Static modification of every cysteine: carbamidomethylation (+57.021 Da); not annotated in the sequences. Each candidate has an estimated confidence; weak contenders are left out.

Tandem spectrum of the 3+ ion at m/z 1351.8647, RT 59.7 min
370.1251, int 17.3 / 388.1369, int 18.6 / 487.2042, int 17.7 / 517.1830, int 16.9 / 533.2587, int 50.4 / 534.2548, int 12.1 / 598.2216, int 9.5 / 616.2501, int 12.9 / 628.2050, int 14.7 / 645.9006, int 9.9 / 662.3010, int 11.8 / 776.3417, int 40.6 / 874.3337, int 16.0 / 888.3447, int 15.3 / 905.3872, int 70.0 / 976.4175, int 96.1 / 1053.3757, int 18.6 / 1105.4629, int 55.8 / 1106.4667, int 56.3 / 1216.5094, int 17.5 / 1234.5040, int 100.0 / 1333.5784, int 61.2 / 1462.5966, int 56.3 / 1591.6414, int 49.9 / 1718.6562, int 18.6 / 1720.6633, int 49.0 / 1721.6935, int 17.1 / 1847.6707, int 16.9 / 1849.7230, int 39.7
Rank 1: ECEKPQGDEEEEEEEEEVEEEEVEEAENEGEEAK
P(correct): 0.90
Other possibilities: -
Modified residues: only the fixed ones; Formula: C160H241N39O82S; Error: +2.8 ppm; Share of listed intensity explained: 84%; Bonds covered: 14 of 33; Organism: Homo sapiens; Neutral mass: 4052.572 Da; Order taken from the database: E1-E14, G30-K34
Identified fragments:
m/z 533.2587: y(5)
m/z 662.3010: y(6) +E
m/z 776.3417: y(7) +N
m/z 905.3872: y(8) +E
m/z 976.4175: y(9) +A
m/z 1105.4629: y(10) +E
m/z 1234.5040: y(11) +E
m/z 1333.5784: y(12) +V
m/z 1462.5966: y(13) +E
m/z 1591.6414: y(14) +E
m/z 1849.7230: y(16) +EE
m/z 1718.6562: b(14)
m/z 1847.6707: b(15) +E
m/z 1053.3757: b(17)(2+) +EE
m/z 888.3447: y(8)-NH3
m/z 1216.5094: y(11)-H2O
m/z 370.1251: internal EEE-H2O
m/z 388.1369: internal EEE
m/z 487.2042: internal EEEV
m/z 1106.4667: y(10) 13C

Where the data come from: The sample is from Homo sapiens. Experimental condition: strain: U2OS; treatment: untreated; time: 0 h; extract: His10-SUMO-2 conjugate purification (denaturing). Cleavage enzyme: trypsin. Fragmentation = HCD.